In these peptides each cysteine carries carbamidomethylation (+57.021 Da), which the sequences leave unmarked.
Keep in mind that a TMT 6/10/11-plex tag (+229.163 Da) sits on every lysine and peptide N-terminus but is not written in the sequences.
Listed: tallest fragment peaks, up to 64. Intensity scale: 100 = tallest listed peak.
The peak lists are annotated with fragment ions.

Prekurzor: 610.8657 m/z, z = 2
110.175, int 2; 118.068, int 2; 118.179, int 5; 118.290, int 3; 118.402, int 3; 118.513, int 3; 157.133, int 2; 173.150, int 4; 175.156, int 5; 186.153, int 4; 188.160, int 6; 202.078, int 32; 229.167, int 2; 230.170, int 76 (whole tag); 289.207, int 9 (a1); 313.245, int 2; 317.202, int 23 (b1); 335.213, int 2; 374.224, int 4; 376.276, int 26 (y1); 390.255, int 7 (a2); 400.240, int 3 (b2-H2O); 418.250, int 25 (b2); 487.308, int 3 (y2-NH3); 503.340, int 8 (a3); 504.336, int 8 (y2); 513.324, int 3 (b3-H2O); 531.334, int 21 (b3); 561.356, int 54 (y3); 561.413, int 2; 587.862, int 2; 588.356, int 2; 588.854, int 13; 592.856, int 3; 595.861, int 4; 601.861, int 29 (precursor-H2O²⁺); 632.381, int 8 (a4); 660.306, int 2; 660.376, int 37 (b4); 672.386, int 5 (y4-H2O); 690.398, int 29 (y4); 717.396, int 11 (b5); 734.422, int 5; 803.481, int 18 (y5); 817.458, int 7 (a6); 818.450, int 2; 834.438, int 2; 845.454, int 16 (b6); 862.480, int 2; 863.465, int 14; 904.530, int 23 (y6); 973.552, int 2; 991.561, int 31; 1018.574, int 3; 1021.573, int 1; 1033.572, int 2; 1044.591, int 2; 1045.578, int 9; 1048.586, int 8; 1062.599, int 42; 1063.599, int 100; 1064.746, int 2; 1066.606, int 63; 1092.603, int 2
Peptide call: STLEGQK
Estimated probability: 99%
Competing matches: none
Modifications: only the fixed ones | Intensity explained: 53% | Neutral mass: 1219.717 Da | Residues the ladder does not order: none

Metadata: Sampled organism(s): Chryseobacterium sp. P567. Recorded for this sample: strain: WX1; material: cells; time: 24 h; medium: doxycycline degradation medium. Proteins were digested with trypsin. The measurements used Orbitrap Exploris 480 as the mass spectrometer and HCD for fragmentation.